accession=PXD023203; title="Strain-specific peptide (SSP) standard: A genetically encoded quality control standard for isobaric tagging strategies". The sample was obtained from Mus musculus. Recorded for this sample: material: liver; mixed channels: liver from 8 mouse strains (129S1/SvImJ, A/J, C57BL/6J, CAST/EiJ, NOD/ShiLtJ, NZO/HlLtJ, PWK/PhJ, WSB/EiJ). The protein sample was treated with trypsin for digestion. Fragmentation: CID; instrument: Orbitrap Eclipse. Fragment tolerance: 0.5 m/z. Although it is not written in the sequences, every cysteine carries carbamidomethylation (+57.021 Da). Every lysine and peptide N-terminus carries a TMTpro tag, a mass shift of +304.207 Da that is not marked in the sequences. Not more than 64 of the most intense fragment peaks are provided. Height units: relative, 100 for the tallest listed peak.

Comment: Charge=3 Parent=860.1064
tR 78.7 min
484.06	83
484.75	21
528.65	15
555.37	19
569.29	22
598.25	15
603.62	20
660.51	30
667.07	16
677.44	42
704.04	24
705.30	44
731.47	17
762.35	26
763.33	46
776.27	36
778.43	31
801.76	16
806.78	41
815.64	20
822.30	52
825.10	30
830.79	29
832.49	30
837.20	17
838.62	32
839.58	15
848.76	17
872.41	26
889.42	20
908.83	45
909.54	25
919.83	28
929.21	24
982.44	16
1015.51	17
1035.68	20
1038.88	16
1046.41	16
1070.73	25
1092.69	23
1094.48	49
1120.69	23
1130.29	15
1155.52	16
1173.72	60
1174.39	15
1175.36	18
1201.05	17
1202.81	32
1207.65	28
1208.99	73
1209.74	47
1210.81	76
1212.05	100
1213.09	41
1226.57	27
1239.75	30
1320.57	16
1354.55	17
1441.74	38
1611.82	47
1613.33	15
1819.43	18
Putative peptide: KDDGISFSSQT(fo)AWAGSER
Reliability: favoured
Also possible: KDDGISFS(fo)SQTAWAGSER [outside chance]; KDDGISFSS(fo)QTAWAGSER [outside chance]
Taxon: Mus musculus
Marked peaks (top candidate): 1094.48 b15(2+), 1611.82 y15, 705.30 y6, 806.78 y15(2+), 1441.74 y13, 776.27 y7, 1202.81 b17(2+), 1207.65 y11, 1120.69 b5-NH3 or y10, 569.29 b5(2+), 484.75 b3(2+), 1015.51 y9-H2O, 1354.55 y12